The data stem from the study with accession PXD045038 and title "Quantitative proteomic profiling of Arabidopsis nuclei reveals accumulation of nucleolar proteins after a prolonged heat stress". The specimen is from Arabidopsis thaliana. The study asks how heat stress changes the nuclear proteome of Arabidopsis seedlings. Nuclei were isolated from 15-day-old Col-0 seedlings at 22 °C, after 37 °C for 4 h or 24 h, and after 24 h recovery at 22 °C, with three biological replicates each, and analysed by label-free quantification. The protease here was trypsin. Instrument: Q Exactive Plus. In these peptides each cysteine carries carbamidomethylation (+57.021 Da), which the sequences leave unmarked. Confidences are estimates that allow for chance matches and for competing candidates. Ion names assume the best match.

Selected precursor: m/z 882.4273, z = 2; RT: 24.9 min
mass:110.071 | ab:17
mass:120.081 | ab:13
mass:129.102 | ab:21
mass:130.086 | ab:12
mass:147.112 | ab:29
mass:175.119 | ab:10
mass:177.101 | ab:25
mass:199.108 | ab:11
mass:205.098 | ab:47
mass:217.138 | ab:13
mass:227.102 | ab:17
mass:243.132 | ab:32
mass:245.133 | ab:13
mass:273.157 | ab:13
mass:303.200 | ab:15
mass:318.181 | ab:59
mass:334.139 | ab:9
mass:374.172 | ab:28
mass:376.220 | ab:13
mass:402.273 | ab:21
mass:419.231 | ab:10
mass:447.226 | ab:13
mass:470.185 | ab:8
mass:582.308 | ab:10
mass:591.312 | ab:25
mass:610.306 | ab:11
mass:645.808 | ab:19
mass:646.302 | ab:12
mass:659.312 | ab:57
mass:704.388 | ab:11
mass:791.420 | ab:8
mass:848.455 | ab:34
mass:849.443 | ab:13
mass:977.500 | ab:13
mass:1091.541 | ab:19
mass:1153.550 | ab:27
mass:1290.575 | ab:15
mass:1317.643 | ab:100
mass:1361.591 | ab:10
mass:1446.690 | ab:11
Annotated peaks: 147.112 (y1 +K), 376.220 (y3 +TQ), 591.312 (y5 +SQ), 704.388 (y6 +L), 791.420 (y7 +S), 848.455 (y8 +G), 977.500 (y9 +E), 1091.541 (y10 +N), 1317.643 (y12 +PE), 659.312 (y12(2+)), 1446.690 (y13 +E), 205.098 (b2 +GF), 318.181 (b3 +I), 447.226 (b4 +E), 129.102 (y1-H2O), 130.086 (y1-NH3), 177.101 (a2), 419.231 (a4), 199.108 (internal EP-CO), 227.102 (internal EP), 120.081 (F immonium)
Peptide call: GFIEPENEGSLSQTQK
Reliability: very high, 99%
Also possible: none in contention
Elemental formula: C75H118N20O29
Calculated monoisotopic mass: 1762.8374 Da
Intensity explained: 65%
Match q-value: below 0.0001
Measured neutral mass: 1762.840 Da
Residues whose order the peaks leave open: G1-F2, P5-E6, S12-Q13, T14-Q15